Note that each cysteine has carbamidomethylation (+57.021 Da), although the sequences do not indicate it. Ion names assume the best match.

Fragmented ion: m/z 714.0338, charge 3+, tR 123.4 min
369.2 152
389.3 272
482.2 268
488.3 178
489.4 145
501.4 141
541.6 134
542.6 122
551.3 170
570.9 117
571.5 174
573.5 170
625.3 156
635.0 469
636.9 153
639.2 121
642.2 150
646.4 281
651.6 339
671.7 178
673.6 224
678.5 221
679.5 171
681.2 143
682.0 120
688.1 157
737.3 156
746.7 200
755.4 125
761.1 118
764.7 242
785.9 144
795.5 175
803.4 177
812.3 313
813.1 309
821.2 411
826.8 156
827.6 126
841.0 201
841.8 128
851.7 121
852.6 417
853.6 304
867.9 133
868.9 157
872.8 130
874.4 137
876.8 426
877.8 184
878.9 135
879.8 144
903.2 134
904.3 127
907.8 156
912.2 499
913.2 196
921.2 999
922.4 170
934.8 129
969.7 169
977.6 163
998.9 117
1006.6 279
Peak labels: 389.3 y3 +NQK | 488.3 y4 +V | 651.6 y5 +Y | 795.5 y7 +SG | 852.6 y8 +G | 764.7 y14^2 | 821.2 y15^2 +L | 921.2 y17^2 +SI | 977.6 y18^2 +I | 969.7 b9 | 571.5 b11^2 +AT | 673.6 b13^2 +FG | 876.8 b17^2 | 369.2 b4-18
Suggested sequence: DAISILEQVATFGSGYVNQK (very high, 99%)
Modifications: none; Chemical formula: C95H150N24O32; Monoisotopic mass: 2139.0848 Da; Error: -2.4 ppm; Backbone bonds with an ion: 11 of 19; Protein: DNA polymerase III subunit gamma/tau (dnaX, Q601S8); Position in protein: 222-241; Organism: Mesomycoplasma hyopneumoniae; Neutral mass: 2139.080 Da; Order not fixed by the main ion series: D1-A2, S4-I5, E7-V9, A10-T11, S14-G15, N18-K20

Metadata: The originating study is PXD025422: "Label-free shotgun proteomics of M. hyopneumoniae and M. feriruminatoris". Organisms in this study: Mesomycoplasma hyopneumoniae 232 and Mycoplasma feriruminatoris. Experimental condition: strain: 232; material: cells; medium: Hayflick medium without glucose with 0.5% sodium pyruvate; time: 48 h growth. The protease here was trypsin. Fragmentation was carried out by CID, with LTQ Orbitrap Velos as the instrument. MS2 resolution: low (0.5 m/z tolerance).